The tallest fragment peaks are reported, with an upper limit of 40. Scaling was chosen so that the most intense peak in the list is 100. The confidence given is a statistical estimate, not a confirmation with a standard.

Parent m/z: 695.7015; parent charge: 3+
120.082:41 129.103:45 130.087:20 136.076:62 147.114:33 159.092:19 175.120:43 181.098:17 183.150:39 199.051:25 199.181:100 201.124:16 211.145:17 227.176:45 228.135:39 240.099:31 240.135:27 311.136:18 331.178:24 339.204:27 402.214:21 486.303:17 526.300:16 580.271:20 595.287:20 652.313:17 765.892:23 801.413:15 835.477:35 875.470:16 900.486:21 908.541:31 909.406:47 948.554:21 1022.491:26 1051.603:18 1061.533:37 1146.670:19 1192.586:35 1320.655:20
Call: LIEQAPIQMGEEAVRW[Oxidation]AK
Estimated probability: 35%
Neutral mass: 2084.083 Da
Marked peaks: 129.103 (y1-H2O), 130.087 (y1-NH3), 147.114 (y1), 159.092 (immonium W), 199.181 (a2), 201.124 (y2-NH3), 227.176 (b2), 339.204 (int PIQ), 402.214 (y3-H2O), 652.313 (y11-NH3++), 765.892 (y13++), 801.413 (y14++), 875.470 (y7), 1061.533 (y9), 1192.586 (y10), 1320.655 (y11)

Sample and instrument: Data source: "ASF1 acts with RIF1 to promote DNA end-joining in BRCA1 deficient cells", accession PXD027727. Species sampled: Homo sapiens. Conditions of this sample: strain: HEK293T; material: cells; genotype: SFB tag knock-in at endogenous RIF1 N-terminus; treatment: bait: SFB-RIF1; extract: chromatin fraction, tandem affinity purification. The protease used was trypsin. Instrument: Q Exactive HF, HCD.